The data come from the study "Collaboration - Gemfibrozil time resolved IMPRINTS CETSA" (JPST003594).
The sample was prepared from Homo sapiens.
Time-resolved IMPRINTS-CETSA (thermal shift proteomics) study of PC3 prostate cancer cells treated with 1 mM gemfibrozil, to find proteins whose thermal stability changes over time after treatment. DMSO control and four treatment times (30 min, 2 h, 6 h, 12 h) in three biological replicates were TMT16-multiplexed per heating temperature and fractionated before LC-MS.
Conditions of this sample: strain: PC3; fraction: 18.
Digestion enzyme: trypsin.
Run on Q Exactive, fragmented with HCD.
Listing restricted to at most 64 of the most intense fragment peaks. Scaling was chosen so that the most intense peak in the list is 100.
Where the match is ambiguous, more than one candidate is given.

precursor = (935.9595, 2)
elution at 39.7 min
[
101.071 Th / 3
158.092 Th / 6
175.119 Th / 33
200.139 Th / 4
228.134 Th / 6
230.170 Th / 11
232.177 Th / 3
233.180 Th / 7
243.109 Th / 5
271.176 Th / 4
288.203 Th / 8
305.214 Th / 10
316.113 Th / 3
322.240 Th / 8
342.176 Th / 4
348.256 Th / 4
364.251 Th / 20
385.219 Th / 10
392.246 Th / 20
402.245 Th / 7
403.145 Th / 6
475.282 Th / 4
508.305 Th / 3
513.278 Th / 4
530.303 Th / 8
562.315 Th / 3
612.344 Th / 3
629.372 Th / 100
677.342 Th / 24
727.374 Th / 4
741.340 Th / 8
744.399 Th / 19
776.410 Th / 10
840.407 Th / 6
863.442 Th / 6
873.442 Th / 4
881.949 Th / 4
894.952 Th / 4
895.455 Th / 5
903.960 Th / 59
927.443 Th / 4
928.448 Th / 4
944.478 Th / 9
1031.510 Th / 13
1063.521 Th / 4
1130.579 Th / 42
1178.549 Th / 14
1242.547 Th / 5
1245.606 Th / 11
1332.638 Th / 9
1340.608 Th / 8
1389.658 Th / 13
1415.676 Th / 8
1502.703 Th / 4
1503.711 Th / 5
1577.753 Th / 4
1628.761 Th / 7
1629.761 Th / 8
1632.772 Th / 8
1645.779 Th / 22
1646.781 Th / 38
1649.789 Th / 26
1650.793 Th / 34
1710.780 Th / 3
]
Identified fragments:
- y1+, 175.119
- y2+, 288.203
- y3+, 402.245
- y4+, 530.303
- y5+, 629.372
- y6+, 744.399
- y7+, 873.442
- y8+, 944.478
- y9+, 1031.510
- y10+, 1130.579
- y11+, 1245.606
- y12+, 1332.638
- b1+, 392.246
- b4+, 741.340
- b5+, 840.407
- b6+, 927.443
- b9+, 1242.547
- y1-NH3+, 158.092
- y2-NH3+, 271.176
- y3-NH3+, 385.219
- y4-NH3+, 513.278
- y5-NH3+, 612.344
- y6-NH3+, 727.374
- y13-CH4SO+, 1415.676
- b2-CH4SO+, 475.282
- b3-CH4SO+, 562.315
- b4-CH4SO+, 677.342
- b5-CH4SO+, 776.410
- b6-CH4SO+, 863.442
- b8-CH4SO+, 1063.521
- b9-CH4SO+, 1178.549
- a1+, 364.251
- parent-CH4SO++, 903.960
- int(VQ-CO), 200.139
- int(VQ), 228.134
- int(QN), 243.109
- int(AED), 316.113
- int(VQN), 342.176
- int(SAED), 403.145
- immonium Q, 101.071
- whole tag, 305.214
- b6+ iso1, 928.448
ID: (tmtpro)-SM(ox)SDVSAEDVQNLR
Est. probability: 99%
Matched intensity: 70%
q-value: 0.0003
Source protein: LIM domain only protein 7 (LMO7, Q8WWI1)
Stretches of unproven order: none